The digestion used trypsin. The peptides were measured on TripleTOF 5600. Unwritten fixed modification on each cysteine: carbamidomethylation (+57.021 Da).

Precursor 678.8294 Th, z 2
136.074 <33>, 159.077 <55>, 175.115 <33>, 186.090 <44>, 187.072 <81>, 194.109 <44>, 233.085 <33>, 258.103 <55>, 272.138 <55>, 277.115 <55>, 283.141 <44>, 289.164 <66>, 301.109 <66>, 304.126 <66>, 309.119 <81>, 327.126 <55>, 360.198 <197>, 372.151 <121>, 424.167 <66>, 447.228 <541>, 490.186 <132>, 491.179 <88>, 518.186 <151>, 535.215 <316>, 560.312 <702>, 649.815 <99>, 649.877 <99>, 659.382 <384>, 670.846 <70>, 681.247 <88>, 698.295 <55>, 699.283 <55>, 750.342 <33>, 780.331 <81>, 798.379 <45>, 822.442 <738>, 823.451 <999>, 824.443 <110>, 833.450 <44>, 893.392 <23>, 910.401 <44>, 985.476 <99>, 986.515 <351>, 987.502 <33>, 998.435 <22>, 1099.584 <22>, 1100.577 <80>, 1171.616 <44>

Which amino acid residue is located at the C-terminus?
Arginine [R].

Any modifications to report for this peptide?
Nope.

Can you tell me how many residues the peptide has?
The peptide has 12 residues.

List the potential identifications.
ADANYYVLSANR (near certain, 99%)

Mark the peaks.
136.074 is Y immonium | 159.077 is a(2) | 187.072 is b(2) | 258.103 is b(3) | 272.138 is y(2)-NH3 | 289.164 is y(2) | 360.198 is y(3) | 372.151 is b(4) | 447.228 is y(4) | 518.186 is b(5)-NH3 | 535.215 is b(5) | 560.312 is y(5) | 659.382 is y(6) | 681.247 is b(6)-NH3 | 780.331 is b(7)-NH3 | 822.442 is y(7) | 893.392 is b(8)-NH3